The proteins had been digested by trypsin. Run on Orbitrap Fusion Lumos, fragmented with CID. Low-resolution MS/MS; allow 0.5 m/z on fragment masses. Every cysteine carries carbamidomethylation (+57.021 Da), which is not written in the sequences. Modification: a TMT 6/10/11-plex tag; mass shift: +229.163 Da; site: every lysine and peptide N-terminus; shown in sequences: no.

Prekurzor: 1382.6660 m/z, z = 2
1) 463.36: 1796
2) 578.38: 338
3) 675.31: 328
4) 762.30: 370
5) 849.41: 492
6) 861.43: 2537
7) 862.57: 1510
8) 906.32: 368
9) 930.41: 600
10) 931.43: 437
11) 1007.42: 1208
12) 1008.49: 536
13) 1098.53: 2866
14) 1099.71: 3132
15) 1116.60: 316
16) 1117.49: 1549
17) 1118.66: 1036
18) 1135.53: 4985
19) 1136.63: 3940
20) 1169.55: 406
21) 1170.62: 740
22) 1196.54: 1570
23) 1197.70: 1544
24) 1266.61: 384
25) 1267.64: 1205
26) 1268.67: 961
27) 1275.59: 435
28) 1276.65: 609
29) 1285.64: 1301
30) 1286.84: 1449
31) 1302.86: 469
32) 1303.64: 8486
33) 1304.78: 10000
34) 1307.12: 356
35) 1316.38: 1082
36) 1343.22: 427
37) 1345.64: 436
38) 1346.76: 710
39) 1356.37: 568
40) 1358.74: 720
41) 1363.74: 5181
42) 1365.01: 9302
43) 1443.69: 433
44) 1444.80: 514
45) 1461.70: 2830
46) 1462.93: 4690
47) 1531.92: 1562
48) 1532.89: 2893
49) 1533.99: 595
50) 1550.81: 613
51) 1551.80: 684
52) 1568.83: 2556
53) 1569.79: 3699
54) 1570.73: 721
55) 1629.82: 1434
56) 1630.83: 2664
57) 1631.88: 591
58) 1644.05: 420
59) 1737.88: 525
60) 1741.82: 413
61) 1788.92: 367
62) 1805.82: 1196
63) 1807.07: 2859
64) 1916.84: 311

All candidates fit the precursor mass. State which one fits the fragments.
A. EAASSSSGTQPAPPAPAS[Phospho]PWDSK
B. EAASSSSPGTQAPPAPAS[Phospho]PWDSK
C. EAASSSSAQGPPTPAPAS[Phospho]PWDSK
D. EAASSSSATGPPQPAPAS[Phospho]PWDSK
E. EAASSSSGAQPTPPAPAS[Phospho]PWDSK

Option: A; peptide: EAASSSSGTQPAPPAPAS[Phospho]PWDSK.

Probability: 99%
Annotation:
| m/z | ion |
|---|---|
| 1303.64 | b12 |
| 1363.74 | y11-98 |
| 1135.53 | b10 |
| 1136.63 | b10 M+1 |
| 1099.71 | y7 |
| 1532.89 | y12 |
| 1098.53 | y8-98 |
| 1461.70 | y11 |
| 1568.83 | b15 |
| 861.43 | y5 |
| 463.36 | y2 |
| 1196.54 | y8 |
| 1531.92 | y13-98 |
| 1117.49 | b10-18 |
| 862.57 | y5 M+1 |
| 1629.82 | y13 |
| 1285.64 | b12-18 |
| 1007.42 | b9 |
| 1267.64 | y9 |
| 1805.82 | b18-98 |
| 1118.66 | b10-18 M+1 |
| 1268.67 | y9 M+1 |
| 1346.76 | y10-18 |
| 1551.80 | b15-17 |
| 1550.81 | b15-18 |
| 1533.99 | y12 M+1 |
| 1008.49 | b9 M+1 |
| 1444.80 | y11-17 |
| 849.41 | b7 |
| 1275.59 | a12 |
| 1443.69 | y11-18 |
| 1169.55 | y9-98 |
| 1266.61 | y10-98 |
| 762.30 | b6 |
| 578.38 | y3 |
| 675.31 | b5 |